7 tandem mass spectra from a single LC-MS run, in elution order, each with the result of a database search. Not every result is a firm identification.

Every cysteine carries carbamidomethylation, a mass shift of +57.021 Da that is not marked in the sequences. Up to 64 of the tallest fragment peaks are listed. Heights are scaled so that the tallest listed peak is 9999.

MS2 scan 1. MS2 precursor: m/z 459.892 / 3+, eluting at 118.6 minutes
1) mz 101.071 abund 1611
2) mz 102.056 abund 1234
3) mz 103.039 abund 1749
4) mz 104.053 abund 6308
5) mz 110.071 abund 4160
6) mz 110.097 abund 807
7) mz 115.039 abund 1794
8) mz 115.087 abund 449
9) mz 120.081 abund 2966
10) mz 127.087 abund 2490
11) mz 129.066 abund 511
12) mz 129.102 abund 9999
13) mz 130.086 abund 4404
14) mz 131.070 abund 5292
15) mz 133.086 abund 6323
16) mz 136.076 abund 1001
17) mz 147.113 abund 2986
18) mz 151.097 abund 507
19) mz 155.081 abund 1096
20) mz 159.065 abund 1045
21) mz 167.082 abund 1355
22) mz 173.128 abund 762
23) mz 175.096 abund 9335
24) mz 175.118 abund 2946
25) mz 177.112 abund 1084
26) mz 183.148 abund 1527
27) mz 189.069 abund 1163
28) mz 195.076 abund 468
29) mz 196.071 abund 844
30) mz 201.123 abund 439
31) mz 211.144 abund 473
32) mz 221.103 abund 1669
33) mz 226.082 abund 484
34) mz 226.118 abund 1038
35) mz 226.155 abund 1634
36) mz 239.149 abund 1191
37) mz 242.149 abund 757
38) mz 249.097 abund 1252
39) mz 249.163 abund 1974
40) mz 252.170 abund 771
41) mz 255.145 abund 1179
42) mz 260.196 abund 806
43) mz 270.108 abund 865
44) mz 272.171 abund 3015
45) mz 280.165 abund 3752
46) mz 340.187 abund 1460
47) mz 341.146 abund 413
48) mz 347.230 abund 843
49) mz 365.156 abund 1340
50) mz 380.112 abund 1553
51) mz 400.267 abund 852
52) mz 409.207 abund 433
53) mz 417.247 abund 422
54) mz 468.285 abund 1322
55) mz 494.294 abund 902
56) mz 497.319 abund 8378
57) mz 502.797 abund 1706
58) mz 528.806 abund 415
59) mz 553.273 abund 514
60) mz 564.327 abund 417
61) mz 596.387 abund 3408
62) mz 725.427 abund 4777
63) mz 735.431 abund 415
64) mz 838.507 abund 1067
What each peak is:
mz,ion
175.118,y1
272.171,y2
400.267,y3
497.319,y4
249.163,y4++
596.387,y5
725.427,y6
838.507,y7
468.285,y8++
189.069,b2
255.145,y2-NH3
502.797,y9-H3PO4++
340.187,int. PLE
102.056,immonium E
104.053,immonium M
Putative peptide: MGSS[+79.9663]PLEVPKPR
Confidence in the match: 95%
Lower-ranked matches: none in contention
Monoisotopic mass: 1376.6523 Da | Order not shown by the fragments: M1-G2, S3-S4

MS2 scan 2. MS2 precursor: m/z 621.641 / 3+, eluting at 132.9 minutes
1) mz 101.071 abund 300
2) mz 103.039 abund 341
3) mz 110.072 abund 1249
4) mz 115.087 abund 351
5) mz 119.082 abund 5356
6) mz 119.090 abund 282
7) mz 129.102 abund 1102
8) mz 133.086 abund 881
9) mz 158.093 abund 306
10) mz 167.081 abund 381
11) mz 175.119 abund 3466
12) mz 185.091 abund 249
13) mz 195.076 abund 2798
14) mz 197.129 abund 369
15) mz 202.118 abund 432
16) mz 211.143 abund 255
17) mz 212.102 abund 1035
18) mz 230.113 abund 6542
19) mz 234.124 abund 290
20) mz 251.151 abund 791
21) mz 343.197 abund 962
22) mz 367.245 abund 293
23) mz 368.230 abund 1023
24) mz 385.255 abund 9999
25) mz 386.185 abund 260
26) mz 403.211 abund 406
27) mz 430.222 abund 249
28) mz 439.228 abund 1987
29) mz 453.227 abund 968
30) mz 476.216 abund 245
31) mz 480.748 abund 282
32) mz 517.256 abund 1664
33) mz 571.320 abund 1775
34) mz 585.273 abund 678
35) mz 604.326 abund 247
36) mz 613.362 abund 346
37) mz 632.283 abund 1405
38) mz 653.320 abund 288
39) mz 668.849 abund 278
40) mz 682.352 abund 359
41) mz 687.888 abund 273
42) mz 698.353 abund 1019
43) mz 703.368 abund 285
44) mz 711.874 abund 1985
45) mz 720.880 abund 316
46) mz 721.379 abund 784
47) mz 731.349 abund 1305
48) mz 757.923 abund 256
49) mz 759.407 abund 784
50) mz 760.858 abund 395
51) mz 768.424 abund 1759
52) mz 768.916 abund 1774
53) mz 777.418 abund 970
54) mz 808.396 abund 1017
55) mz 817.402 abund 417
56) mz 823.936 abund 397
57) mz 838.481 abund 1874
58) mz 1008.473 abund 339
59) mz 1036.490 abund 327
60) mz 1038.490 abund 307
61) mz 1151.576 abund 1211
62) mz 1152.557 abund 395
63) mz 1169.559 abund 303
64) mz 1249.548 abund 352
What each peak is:
mz,ion
175.119,y1
385.255,y3
613.362,y5
838.481,y7
653.320,y11++
760.858,y13++
817.402,y14++
230.113,b2
343.197,b3
430.222,b4
158.093,y1-NH3
367.245,y3-H2O
368.230,y3-NH3
604.326,y11-H3PO4++
711.874,y13-H3PO4++
768.424,y14-H3PO4++
808.396,y14-H2O++
212.102,b2-H2O
1152.557,b11-H3PO4
202.118,a2
211.143,int. PL
101.071,immonium Q
Putative peptide: TQLSQGRSS[+79.9663]PQLDPLR
Confidence in the match: 90%
Lower-ranked matches: TQLSQGRS[+79.9663]SPQLDPLR, 10%
Monoisotopic mass: 1861.9047 Da | Order not shown by the fragments: T1-Q2, G6-S9, P10-Q11, L12-D13, P14-L15

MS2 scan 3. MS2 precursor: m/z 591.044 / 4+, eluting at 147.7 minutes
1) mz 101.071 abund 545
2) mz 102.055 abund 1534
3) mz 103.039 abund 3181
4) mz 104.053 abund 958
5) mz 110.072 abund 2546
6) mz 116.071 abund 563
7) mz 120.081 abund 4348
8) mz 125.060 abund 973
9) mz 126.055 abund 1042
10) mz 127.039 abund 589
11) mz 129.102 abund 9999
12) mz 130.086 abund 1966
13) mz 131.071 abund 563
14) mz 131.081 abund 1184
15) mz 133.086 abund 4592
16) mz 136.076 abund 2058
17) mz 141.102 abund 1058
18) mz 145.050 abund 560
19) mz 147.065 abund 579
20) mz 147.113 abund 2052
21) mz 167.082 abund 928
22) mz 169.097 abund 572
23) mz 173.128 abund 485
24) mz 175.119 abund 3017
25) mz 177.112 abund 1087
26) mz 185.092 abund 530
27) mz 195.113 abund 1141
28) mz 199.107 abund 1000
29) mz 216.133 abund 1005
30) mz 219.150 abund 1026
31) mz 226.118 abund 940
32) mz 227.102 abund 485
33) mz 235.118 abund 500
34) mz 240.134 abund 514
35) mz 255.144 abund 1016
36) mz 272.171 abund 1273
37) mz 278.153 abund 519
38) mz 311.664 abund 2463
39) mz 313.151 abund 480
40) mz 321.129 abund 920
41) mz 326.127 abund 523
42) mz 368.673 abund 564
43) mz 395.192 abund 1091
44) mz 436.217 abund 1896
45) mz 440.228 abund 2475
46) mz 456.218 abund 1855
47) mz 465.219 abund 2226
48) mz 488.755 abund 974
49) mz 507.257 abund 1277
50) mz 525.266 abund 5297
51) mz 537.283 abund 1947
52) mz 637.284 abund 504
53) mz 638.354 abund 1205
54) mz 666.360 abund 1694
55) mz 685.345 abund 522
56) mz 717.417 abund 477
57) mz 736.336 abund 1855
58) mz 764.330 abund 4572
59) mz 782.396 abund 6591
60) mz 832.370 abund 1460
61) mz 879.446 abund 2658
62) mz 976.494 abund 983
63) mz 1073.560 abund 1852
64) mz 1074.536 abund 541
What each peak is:
mz,ion
175.119,y1
272.171,y2
685.345,y6
782.396,y7
879.446,y8
440.228,y8++
976.494,y9
488.755,y9++
1073.560,y10
537.283,y10++
326.127,b5++
764.330,b6
255.144,y2-NH3
456.218,b4-H3PO4
666.360,b6-H3PO4
736.336,a6
525.266,int. PPSATA
101.071,immonium Q
102.055,immonium E
104.053,immonium M
Putative peptide: TRS[+79.9663]EPLPPSATAPPPPGPMQPR
Confidence in the match: 65%
Lower-ranked matches: T[+79.9663]RSEPLPPSATAPPPPGPMQPR, 25%

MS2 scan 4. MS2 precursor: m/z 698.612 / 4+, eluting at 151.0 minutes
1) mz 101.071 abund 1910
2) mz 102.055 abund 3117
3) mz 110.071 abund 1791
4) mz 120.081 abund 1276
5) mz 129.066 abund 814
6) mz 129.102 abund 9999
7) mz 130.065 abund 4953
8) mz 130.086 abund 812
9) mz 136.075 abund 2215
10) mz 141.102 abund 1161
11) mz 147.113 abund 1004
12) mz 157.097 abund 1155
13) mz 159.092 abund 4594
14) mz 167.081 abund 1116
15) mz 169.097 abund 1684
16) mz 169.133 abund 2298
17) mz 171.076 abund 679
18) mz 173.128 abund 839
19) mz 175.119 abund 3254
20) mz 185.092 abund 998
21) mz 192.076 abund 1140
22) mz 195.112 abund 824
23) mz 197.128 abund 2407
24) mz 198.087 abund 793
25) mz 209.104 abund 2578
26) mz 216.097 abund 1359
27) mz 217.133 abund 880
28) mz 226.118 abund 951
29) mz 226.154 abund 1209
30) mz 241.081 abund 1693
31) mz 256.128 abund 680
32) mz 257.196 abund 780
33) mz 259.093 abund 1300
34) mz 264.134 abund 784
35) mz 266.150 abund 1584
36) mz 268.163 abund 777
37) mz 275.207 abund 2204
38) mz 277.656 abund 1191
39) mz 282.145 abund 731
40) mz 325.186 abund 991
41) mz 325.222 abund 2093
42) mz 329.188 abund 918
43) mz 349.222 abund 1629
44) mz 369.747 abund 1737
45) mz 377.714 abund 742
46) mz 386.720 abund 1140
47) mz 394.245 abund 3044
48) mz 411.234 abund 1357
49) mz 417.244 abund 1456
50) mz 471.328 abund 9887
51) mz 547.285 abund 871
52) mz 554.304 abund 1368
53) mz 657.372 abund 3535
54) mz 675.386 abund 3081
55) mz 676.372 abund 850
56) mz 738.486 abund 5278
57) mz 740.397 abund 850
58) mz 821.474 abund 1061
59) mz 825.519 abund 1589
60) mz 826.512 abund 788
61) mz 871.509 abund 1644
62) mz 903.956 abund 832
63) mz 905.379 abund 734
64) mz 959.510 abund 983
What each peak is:
mz,ion
147.113,y1
275.207,y2
471.328,y4
738.486,y7
369.747,y7++
825.519,y8
226.154,b2
394.245,b4
675.386,b7
386.720,b8++
871.509,b9
129.102,y1-H2O
130.086,y1-NH3
257.196,y2-H2O
740.397,y14-H3PO4++
657.372,b7-H2O
329.188,b7-H2O++
377.714,b8-H2O++
256.128,int. SPA
264.134,int. PPS-H2O
266.150,int. PPA
268.163,int. PAV
282.145,int. PPS
325.186,int. PVQ
325.222,int. PVK
547.285,int. PPAPPS
101.071,immonium Q
159.092,immonium W
Putative peptide: KPPAPPSPVQSQSPS[+79.9663]TNWSPAVPVKK
Confidence in the match: 45%
Lower-ranked matches: KPPAPPSPVQSQS[+79.9663]PSTNWSPAVPVKK, 25%; KPPAPPSPVQSQSPST[+79.9663]NWSPAVPVKK, 20%; another sequence or form, 10%

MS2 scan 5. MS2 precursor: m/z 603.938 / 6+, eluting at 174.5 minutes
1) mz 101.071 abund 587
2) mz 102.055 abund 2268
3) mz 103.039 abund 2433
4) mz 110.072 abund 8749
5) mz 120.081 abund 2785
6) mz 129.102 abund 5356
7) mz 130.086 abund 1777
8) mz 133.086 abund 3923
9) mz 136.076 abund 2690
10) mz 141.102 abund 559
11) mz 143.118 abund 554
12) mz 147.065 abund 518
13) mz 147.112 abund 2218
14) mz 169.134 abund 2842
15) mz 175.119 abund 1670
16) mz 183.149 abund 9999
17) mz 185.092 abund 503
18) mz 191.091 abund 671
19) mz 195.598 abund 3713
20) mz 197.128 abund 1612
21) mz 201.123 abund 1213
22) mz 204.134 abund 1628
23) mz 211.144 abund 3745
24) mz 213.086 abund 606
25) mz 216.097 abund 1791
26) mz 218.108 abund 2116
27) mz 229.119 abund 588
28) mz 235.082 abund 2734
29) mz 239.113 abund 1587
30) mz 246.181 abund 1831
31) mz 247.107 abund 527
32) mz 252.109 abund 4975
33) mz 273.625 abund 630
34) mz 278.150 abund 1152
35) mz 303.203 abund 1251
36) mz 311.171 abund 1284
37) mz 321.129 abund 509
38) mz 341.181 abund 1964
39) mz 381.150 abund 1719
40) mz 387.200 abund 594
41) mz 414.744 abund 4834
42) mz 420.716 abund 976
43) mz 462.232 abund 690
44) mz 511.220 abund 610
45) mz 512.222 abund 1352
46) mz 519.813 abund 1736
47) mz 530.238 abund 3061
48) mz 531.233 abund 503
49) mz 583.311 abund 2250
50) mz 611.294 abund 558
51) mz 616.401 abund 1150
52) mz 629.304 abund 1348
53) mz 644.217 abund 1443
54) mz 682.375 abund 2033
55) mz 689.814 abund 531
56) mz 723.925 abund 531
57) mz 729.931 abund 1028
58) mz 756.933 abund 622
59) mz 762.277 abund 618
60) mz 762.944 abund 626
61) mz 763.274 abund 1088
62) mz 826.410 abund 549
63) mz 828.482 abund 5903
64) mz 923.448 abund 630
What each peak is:
mz,ion
147.112,y1
246.181,y2
616.401,y5
828.482,y7
414.744,y7++
519.813,y9++
252.109,b2
381.150,b3
129.102,y1-H2O
130.086,y1-NH3
235.082,b2-NH3
216.097,int. GSA
341.181,int. PDK
583.311,int. PDKIE
682.375,int. PDKIEV
102.055,immonium E
110.072,immonium H
120.081,immonium F
Putative peptide: NHET[+79.9663]DGGSAHGDDDDDGPHFEPVVPLPDKIEVK
Confidence in the match: 30%
Lower-ranked matches: NHETDGGS[+79.9663]AHGDDDDDGPHFEPVVPLPDKIEVK, 30%; another sequence or form, 40%

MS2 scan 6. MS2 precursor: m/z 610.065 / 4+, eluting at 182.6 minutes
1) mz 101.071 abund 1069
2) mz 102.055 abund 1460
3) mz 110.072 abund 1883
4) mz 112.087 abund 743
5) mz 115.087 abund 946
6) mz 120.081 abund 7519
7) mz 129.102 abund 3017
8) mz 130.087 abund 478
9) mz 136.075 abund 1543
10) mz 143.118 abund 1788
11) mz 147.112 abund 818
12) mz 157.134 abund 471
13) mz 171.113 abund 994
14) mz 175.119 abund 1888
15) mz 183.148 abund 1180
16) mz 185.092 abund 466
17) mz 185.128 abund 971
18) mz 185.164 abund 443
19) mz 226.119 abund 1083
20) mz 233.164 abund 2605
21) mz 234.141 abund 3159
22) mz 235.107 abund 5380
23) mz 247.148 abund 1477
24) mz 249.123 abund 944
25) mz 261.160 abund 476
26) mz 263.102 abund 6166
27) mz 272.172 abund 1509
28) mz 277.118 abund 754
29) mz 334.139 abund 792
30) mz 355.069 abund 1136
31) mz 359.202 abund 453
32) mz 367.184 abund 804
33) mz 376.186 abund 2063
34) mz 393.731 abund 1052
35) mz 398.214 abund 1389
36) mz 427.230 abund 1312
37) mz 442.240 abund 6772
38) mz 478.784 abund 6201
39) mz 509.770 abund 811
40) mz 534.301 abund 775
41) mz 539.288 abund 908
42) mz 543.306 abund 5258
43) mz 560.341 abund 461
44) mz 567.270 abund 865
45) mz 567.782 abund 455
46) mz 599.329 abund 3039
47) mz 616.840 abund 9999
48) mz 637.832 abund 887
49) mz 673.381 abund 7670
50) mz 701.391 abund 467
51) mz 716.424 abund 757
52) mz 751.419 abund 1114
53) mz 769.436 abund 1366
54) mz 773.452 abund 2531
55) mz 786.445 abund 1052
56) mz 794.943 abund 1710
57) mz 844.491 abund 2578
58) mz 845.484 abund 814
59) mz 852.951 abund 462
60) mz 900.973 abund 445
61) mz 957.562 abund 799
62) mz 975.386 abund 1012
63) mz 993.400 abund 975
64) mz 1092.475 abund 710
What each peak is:
mz,ion
175.119,y1
272.172,y2
786.445,y7
393.731,y7++
478.784,y9++
543.306,y10++
616.840,y11++
673.381,y12++
751.419,y14++
794.943,y15++
900.973,y17++
359.202,b3
993.400,b9
1092.475,b10
599.329,y5-NH3
769.436,y7-NH3
534.301,y10-H2O++
442.240,b4-H3PO4
539.288,b5-H3PO4
376.186,b7-H3PO4++
975.386,b9-H2O
143.118,int. GL-CO
171.113,int. GL
233.164,int. LF-CO
249.123,int. FE-CO
261.160,int. LF
277.118,int. FE
334.139,int. FEG
102.055,immonium E
112.087,immonium R-NH3
120.081,immonium F
Putative peptide: RTTT[+79.9663]PPDSGVLFEGLGISTRPR
Confidence in the match: 95%
Lower-ranked matches: none in contention
Monoisotopic mass: 2436.2162 Da | Order not shown by the fragments: R1-T3, T4-P5, P6-D7, G14-L15, G16-R20

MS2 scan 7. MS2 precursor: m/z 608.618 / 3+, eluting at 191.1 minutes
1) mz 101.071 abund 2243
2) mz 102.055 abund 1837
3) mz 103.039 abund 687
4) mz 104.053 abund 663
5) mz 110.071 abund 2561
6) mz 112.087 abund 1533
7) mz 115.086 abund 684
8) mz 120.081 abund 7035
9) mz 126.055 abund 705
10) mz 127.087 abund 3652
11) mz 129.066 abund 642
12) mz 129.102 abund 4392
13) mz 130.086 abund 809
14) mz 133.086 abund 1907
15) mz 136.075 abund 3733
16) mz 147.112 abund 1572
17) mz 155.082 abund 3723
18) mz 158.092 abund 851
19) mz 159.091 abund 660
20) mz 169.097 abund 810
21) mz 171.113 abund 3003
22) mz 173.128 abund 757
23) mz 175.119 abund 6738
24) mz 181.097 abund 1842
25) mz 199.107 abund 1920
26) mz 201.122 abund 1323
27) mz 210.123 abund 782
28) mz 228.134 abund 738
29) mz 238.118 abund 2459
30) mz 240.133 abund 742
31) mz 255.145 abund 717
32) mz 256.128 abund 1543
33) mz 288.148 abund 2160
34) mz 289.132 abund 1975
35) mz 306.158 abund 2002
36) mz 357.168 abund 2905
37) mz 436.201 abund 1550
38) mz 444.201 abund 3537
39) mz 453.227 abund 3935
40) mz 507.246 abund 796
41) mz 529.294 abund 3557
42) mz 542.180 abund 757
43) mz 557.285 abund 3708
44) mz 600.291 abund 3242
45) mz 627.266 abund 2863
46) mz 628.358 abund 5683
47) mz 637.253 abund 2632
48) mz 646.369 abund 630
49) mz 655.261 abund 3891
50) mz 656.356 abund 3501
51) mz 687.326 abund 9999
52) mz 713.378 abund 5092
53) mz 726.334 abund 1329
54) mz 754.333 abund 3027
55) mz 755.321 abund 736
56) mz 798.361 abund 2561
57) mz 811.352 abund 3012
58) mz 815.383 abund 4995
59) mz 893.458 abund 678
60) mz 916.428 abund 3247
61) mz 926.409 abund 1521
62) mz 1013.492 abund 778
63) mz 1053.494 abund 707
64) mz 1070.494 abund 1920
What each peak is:
mz,ion
175.119,y1
306.158,y2
453.227,y3
600.291,y4
687.326,y5
815.383,y6
916.428,y7
1013.492,y8
507.246,y8++
1070.494,y9
288.148,b2
542.180,b4
655.261,b5
754.333,b6
811.352,b7
158.092,y1-NH3
289.132,y2-NH3
436.201,y3-NH3
798.361,y6-NH3
357.168,b3-H3PO4
444.201,b4-H3PO4
557.285,b5-H3PO4
637.253,b5-H2O
656.356,b6-H3PO4
713.378,b7-H3PO4
627.266,a5
726.334,a6
127.087,int. GP-CO
155.082,int. GP
171.113,int. PT-CO
173.128,int. SL-CO
181.097,int. PT-H2O
199.107,int. PT
201.122,int. SL
238.118,int. GPT-H2O
256.128,int. GPT
101.071,immonium Q
104.053,immonium M
112.087,immonium R-NH3
120.081,immonium F
Putative peptide: RMS[+79.9663]SLVGPTQSFFMR
Confidence in the match: 90%
Lower-ranked matches: RMSS[+79.9663]LVGPTQSFFMR, 5%
Monoisotopic mass: 1822.8260 Da | Order not shown by the fragments: R1-M2, S3-S4

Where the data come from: The origin of the sample is Homo sapiens. Recorded for this sample: health: multiple myeloma; strain: AMO-1; extract: phosphopeptide enrichment (Fe3+-IMAC). Digestion of the proteins employed trypsin. Instrument: Q Exactive Plus; fragmentation: HCD.